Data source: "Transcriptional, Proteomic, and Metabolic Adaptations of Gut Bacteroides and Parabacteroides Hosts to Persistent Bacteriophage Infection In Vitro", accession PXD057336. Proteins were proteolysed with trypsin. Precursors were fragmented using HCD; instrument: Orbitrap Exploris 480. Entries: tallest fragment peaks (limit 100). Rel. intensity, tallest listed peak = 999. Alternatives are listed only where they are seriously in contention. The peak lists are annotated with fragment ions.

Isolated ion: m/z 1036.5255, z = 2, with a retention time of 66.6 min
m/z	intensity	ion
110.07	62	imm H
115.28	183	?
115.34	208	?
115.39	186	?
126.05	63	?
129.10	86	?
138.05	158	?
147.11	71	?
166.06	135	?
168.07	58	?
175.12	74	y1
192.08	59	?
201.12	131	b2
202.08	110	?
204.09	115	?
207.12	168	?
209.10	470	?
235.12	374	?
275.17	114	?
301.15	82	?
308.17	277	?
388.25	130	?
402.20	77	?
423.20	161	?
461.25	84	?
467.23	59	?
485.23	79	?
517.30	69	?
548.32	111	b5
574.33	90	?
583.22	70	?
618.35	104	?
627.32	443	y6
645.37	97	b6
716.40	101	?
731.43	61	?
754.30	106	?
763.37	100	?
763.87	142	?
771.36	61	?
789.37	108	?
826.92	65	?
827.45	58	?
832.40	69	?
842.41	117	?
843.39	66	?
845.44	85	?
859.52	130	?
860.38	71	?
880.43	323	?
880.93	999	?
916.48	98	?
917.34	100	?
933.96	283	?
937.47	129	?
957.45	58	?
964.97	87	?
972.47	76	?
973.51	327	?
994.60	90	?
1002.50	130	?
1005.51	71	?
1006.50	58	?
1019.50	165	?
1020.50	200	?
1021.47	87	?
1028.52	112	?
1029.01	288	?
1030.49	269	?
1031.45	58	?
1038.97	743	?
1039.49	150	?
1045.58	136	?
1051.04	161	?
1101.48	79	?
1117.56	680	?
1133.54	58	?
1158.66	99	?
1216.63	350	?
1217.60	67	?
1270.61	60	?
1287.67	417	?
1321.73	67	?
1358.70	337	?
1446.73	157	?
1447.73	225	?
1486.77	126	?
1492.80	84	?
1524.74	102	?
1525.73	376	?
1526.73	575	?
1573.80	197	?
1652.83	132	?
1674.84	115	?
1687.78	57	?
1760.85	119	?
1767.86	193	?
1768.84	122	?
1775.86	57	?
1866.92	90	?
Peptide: SIIPHPSAEAIDVDPNSGPR 0.90
Modified residues: none | Molecular formula: C89H142N26O31 | Share of listed intensity explained: 6% | Bonds covered: 5 of 19 | Measured neutral mass: 2071.036 Da